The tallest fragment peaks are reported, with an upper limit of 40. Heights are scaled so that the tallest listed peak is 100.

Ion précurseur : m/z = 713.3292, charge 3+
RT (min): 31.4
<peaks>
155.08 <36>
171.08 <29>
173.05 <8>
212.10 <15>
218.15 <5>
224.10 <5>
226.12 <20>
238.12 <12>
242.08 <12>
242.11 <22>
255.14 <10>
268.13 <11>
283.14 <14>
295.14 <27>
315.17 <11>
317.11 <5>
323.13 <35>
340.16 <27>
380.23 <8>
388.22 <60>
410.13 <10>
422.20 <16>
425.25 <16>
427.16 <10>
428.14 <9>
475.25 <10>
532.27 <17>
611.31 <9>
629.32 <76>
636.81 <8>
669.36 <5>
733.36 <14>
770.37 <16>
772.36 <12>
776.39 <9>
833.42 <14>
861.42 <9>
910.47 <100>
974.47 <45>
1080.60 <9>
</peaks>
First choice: GSDGQPGPP[+15.9949]GPP[+15.9949]GTAGFPGSP[+15.9949]GAK - 30% or GSDGQP[+15.9949]GPPGPP[+15.9949]GTAGFPGSP[+15.9949]GAK - 5%
Matched peaks, taking the likeliest candidate:
<peaks>
155.08 <36> "n/a"
171.08 <29> "n/a"
173.05 <8> "n/a"
212.10 <15> "n/a"
218.15 <5> "y(2)"
224.10 <5> "PGS-H2O internal"
226.12 <20> "n/a"
238.12 <12> "n/a"
242.08 <12> "b(3)-H2O"
242.11 <22> "PGS internal"
255.14 <10> "n/a"
268.13 <11> "GPP[+15.9949] internal"
283.14 <14> "GQP internal"
295.14 <27> "n/a"
315.17 <11> "y(7) 2+"
317.11 <5> "b(4)"
323.13 <35> "n/a"
340.16 <27> "GQPG internal"
380.23 <8> "n/a"
388.22 <60> "y(4)"
410.13 <10> "n/a"
422.20 <16> "PGPP[+15.9949]G internal"
425.25 <16> "n/a"
427.16 <10> "b(5)-H2O"
428.14 <9> "b(5)-NH3"
475.25 <10> "y(5)"
532.27 <17> "y(6)"
611.31 <9> "y(7)-H2O"
629.32 <76> "y(7)"
636.81 <8> "y(14) 2+"
669.36 <5> "n/a"
733.36 <14> "n/a"
770.37 <16> "y(17) 2+"
772.36 <12> "n/a"
776.39 <9> "y(8)"
833.42 <14> "y(9)"
861.42 <9> "n/a"
910.47 <100> "n/a"
974.47 <45> "n/a"
1080.60 <9> "n/a"
</peaks>

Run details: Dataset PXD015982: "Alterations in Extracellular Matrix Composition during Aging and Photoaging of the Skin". The sample analysed here came from Homo sapiens. Conditions of this sample: material: skin, hip; extract: insoluble ECM fraction (CNBr digest). Peptides were generated by digestion with trypsin. Spectra were acquired on LTQ Orbitrap Velos.